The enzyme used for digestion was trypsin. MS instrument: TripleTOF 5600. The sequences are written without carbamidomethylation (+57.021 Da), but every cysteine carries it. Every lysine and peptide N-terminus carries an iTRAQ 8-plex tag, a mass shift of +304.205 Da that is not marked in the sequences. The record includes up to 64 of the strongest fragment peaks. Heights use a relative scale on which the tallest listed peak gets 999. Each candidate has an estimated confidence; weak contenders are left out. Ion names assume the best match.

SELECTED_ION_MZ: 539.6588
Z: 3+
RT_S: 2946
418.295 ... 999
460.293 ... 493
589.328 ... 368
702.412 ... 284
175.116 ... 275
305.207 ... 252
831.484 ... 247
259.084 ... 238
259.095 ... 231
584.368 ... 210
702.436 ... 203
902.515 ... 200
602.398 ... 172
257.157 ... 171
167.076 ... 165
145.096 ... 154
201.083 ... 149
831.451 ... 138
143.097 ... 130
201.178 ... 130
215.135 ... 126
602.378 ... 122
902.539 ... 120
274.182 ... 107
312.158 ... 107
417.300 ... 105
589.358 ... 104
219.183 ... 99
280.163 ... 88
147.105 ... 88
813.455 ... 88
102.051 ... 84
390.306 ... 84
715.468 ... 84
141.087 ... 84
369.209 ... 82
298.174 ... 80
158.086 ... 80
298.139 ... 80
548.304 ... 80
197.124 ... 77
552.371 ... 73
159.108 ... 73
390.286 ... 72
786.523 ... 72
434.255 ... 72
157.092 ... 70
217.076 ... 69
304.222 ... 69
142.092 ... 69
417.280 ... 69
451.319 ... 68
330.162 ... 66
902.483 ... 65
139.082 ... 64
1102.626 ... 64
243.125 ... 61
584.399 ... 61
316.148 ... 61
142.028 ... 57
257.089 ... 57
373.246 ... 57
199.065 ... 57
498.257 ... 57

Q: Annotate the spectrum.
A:
175.116 y1
257.157 y2-NH3
280.163 internal PSL-H2O
298.139 internal ESV-H2O
298.174 internal PSL
316.148 internal ESV
330.162 internal LES
369.209 internal PSLA
390.306 a1
418.295 b1
460.293 y4
498.257 internal PSLAE
584.368 b3-H2O
589.328 y5
602.378 b3
702.412 y6
715.468 b4
813.455 y7-H2O
831.451 y7
902.483 y8
1102.626 y10

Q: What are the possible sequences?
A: IPSLAELESVVR - 0.99

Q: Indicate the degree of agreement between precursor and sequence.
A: The calculated value is m/z 539.6557, and the resulting error is +5.8 ppm.